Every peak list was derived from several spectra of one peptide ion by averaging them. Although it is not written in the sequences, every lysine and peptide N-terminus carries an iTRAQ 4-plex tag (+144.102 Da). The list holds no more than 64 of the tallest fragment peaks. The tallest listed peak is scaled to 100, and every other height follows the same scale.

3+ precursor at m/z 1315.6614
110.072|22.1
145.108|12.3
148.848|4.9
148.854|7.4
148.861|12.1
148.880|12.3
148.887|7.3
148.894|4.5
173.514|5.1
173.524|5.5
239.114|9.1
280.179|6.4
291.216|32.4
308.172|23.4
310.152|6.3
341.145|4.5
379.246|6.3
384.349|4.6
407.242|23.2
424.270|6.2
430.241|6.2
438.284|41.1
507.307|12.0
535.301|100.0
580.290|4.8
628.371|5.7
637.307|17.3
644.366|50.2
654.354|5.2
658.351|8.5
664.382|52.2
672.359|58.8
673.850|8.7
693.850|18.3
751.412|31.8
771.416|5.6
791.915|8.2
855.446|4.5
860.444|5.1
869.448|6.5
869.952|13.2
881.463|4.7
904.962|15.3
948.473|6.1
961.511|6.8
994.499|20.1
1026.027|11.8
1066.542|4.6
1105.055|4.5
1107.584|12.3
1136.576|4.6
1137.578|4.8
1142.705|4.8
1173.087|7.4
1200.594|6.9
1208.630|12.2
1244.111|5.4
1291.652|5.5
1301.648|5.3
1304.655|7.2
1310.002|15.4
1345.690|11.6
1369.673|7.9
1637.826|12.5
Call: YVQHPENFNILTHALEGYESLHTINESPEFK, probability 0.99
Modified residues: only the fixed ones
Calculated monoisotopic mass: 3943.9625 Da
Cleavages seen: 22 of 30
Fragment ions:
110.072|22.1 Imm-H
145.108|12.3 whole tag
148.848|4.9 n/a
148.854|7.4 n/a
148.861|12.1 n/a
148.880|12.3 n/a
148.887|7.3 n/a
148.894|4.5 n/a
173.514|5.1 n/a
173.524|5.5 n/a
239.114|9.1 int(TH)
280.179|6.4 a1
291.216|32.4 y1
308.172|23.4 b1
310.152|6.3 int(THA)
341.145|4.5 int(PEN)
379.246|6.3 a2
384.349|4.6 n/a
407.242|23.2 b2
424.270|6.2 n/a
430.241|6.2 n/a
438.284|41.1 y2
507.307|12.0 a3
535.301|100.0 b3
580.290|4.8 b8^2
628.371|5.7 n/a
637.307|17.3 b9^2
644.366|50.2 a4
654.354|5.2 b4-H2O
658.351|8.5 n/a
664.382|52.2 y4
672.359|58.8 b4
673.850|8.7 n/a
693.850|18.3 b10^2
751.412|31.8 y5
771.416|5.6 n/a
791.915|8.2 b12-H2O^2
855.446|4.5 n/a
860.444|5.1 b13-H2O^2
869.448|6.5 b13^2
869.952|13.2 b13^2 13C
881.463|4.7 n/a
904.962|15.3 b14^2
948.473|6.1 n/a
961.511|6.8 b15^2
994.499|20.1 y7
1026.027|11.8 b16^2
1066.542|4.6 n/a
1105.055|4.5 n/a
1107.584|12.3 y8
1136.576|4.6 n/a
1137.578|4.8 y28^3
1142.705|4.8 n/a
1173.087|7.4 y19^2
1200.594|6.9 b19^2
1208.630|12.2 y9
1244.111|5.4 b20^2
1291.652|5.5 b21-H2O^2
1301.648|5.3 n/a
1304.655|7.2 n/a
1310.002|15.4 n/a
1345.690|11.6 y10
1369.673|7.9 b10-NH3
1637.826|12.5 n/a

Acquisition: organism=Plasmodium falciparum. Fragmented using HCD.